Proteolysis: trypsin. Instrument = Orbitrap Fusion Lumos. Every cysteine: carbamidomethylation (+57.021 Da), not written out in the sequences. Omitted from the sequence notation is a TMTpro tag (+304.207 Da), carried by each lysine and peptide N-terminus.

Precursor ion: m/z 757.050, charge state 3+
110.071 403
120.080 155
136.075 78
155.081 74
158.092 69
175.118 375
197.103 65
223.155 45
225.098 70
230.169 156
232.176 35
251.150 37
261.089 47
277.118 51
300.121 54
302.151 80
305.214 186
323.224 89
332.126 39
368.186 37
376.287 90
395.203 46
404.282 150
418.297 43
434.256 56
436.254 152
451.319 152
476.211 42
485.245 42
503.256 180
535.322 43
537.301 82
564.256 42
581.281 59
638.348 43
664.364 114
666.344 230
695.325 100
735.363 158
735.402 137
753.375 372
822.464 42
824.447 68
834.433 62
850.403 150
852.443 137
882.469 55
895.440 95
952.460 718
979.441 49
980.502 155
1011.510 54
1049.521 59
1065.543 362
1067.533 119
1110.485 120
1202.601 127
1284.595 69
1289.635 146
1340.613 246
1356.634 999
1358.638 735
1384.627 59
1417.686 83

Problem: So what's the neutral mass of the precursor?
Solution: The m/z less the proton mass (1.00728), all multiplied by 3, is 2268.128 Da.

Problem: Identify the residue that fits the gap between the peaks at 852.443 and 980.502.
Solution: The interval measures 128.059 and matches glutamine (Q), residue mass 128.059.

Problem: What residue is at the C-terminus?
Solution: R, arginine.

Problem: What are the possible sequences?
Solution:
#1 MTESVQSHIGSLNWGYR (99%)

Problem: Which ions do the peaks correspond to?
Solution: 110.071 (imm. H), 136.075 (imm. Y), 158.092 (y1-NH3), 175.118 (y1), 197.103 (int(SH-CO)), 223.155 (int(HI-CO)), 225.098 (int(SH)), 251.150 (int(HI)), 305.214 (cleaved tag), 395.203 (y3), 436.254 (b1), 537.301 (b2), 564.256 (y4-NH3), 581.281 (y4), 638.348 (a3), 666.344 (b3), 695.325 (y5), 735.363 (b4-H2O), 753.375 (b4), 824.447 (a5), 834.433 (b5-H2O), 852.443 (b5), 895.440 (y7), 952.460 (y8), 980.502 (b6), 1049.521 (b7-H2O), 1065.543 (y9), 1067.533 (b7), 1202.601 (y10), 1289.635 (y11), 1417.686 (y12)

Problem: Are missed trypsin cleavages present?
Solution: It has none.

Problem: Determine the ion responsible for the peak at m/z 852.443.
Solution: m/z 852.443 is identified as b5, representing the first 5 residues (MTESV), charge 1+.

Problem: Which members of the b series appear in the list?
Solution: b1, b2, b3, b4, b5, b6 and b7.